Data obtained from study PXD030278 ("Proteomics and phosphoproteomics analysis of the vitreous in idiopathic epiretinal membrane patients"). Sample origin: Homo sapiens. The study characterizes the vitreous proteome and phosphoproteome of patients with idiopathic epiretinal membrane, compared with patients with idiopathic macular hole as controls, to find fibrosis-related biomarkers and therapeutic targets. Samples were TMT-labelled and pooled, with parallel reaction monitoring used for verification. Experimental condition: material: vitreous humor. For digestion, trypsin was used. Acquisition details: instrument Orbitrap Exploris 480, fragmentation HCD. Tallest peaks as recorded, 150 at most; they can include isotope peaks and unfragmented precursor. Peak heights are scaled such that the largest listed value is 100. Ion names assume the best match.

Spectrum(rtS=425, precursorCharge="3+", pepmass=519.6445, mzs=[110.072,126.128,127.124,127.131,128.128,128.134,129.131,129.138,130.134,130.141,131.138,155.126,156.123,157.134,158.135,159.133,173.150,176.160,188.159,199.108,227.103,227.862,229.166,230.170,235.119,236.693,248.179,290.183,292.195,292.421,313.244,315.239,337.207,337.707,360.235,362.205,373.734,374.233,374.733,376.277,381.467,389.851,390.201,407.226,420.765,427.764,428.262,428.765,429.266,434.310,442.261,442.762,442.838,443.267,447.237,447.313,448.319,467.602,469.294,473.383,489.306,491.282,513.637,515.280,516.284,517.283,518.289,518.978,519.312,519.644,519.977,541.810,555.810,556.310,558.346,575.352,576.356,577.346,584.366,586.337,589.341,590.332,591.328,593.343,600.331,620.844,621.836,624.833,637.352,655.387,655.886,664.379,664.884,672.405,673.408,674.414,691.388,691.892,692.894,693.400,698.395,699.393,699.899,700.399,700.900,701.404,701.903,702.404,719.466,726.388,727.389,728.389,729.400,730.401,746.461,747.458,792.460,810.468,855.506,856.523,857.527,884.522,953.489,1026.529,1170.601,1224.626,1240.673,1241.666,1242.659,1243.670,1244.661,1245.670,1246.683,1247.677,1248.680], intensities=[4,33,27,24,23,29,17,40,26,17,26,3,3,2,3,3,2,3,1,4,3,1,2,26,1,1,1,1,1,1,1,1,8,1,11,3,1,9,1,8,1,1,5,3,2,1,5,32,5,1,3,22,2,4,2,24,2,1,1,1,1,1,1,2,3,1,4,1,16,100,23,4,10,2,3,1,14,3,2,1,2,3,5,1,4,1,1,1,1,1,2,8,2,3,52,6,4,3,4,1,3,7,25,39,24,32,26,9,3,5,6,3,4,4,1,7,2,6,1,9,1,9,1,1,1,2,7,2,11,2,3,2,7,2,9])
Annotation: 519.644 [parent+++] | 673.408 [y_4] | 129.138 [tag reporter] | 126.128 [tag reporter] | 128.134 [tag reporter] | 127.124 [tag reporter] | 130.134 [tag reporter] | 230.170 [cleaved tag] | 131.138 [tag reporter] | 127.131 [tag reporter] | 447.313 [y_2] | 519.977 [parent+++ iso1] | 128.128 [tag reporter] | 442.762 [b_3++] | 129.131 [tag reporter] | 130.141 [tag reporter] | 576.356 [y_3] | 555.810 [b_5++] | 884.522 [b_3] | 374.233 [b_2++] | 856.523 [a_3] | 376.277 [y_1] | 337.207 [y_4++] | 747.458 [b_2] | 810.468 [y_5] | 674.414 [y_4 iso1] | 390.201 [b_1] | 591.328 [b_6++] | 199.108 [internal-PE-CO] | 443.267 [b_3++ iso1] | 110.072 [immonium H] | 362.205 [a_1] | 227.103 [internal-PE] | 719.466 [a_2] | 558.346 [y_3-H2O] | 584.366 [y_6++] | 792.460 [y_5-H2O] | 448.319 [y_2 iso1] | 556.310 [b_5++ iso1] | 513.637 [parent-H2O+++] | 374.733 [b_2++ iso1] | 337.707 [y_4++ iso1] | 857.527 [a_3 iso1] | 235.119 [internal-HP]
First choice: [+229.1629]-C[+57.0215]K[+229.1629]HPEAK[+229.1629], near certain, 99%
Modifications: a TMT 6/10/11-plex tag on the N-terminus, carbamidomethylation on C1, a TMT 6/10/11-plex tag on K2 and a TMT 6/10/11-plex tag on K7 | Theoretical neutral mass: 1555.9113 Da | Error: +0.2 ppm | Share of listed intensity explained: 61% | Bond coverage: 6 of 6 | Protein: Albumin (ALB, P02768) | Location: 462-468 | Taxon: Homo sapiens | Measured neutral mass: 1555.912 Da